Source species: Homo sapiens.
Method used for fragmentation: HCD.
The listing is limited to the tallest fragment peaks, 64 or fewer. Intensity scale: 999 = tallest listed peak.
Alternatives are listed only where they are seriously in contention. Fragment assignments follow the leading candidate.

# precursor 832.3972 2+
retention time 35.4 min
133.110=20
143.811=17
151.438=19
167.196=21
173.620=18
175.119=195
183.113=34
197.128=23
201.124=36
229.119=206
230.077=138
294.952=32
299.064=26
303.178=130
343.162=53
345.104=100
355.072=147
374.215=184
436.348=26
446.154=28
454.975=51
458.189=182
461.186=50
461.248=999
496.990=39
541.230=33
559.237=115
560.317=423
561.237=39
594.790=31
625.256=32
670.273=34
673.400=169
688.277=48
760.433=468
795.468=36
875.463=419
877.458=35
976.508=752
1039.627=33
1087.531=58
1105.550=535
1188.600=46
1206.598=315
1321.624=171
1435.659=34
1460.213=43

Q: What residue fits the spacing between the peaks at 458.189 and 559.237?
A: A residue mass of 101.048, that of threonine (T), matches the observed gap of 101.048.

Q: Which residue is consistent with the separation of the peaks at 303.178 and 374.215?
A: Here the gap is 71.037, a match for alanine (A) with its residue mass of 71.037.

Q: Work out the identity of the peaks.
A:
175.119: y1
303.178: y2
374.215: y3
461.248: y4
560.317: y5
673.400: y6
760.433: y7
875.463: y8
976.508: y9
1105.550: y10
1206.598: y11
1321.624: y12
1435.659: y13
229.119: b2
343.162: b3
458.189: b4
559.237: b5
688.277: b6
1087.531: y10-H2O
541.230: b5-H2O
670.273: b6-H2O
201.124: a2
230.077: DN internal
345.104: DND internal
446.154: DNDT internal

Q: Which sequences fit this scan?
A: LDNDTETDSLVSAQR - 99%

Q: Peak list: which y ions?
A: y1, y2, y3, y4, y5, y6, y7, y8, y9, y10, y11, y12 and y13.